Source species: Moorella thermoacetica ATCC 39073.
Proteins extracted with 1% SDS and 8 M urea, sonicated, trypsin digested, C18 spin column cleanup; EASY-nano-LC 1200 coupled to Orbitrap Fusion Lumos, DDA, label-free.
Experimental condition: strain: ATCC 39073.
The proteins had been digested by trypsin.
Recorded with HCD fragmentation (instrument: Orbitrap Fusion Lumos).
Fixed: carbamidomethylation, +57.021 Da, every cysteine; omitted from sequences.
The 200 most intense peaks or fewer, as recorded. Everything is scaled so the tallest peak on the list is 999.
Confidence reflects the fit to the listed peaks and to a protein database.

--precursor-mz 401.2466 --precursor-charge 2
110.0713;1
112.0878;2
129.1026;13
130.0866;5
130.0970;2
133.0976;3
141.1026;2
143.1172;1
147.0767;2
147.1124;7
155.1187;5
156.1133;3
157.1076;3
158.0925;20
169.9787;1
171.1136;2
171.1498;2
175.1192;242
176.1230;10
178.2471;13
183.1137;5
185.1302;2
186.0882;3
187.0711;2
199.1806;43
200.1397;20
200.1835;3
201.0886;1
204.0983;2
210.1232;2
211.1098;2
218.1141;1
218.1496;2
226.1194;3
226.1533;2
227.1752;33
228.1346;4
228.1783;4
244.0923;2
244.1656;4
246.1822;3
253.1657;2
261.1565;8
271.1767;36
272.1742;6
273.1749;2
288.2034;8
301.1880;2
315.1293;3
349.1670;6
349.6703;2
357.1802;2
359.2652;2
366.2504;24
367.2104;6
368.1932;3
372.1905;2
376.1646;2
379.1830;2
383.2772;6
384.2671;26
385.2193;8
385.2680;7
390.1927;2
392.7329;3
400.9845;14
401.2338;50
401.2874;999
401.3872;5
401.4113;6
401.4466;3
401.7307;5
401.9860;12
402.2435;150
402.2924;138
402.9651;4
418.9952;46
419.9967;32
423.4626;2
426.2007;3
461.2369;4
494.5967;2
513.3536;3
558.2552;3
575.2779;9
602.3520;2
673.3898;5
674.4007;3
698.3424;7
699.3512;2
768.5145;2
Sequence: KANELVK (90%)
Formula: C35H64N10O11; Precursor error: +3.8 ppm; Intensity explained: 3%; Bonds covered: 5 of 6; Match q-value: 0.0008; Residues whose order the peaks leave open: N3-E4
Interpreted peaks: y1-H2O (129.1026), y1-NH3 (130.0866), y1 (147.1124), b2-NH3 (183.1137), b2 (200.1397), y2 (246.1822), y3 (359.2652), parent-NH3++ (392.7329), b4-NH3 (426.2007), y5 (602.3520), y6 (673.3898)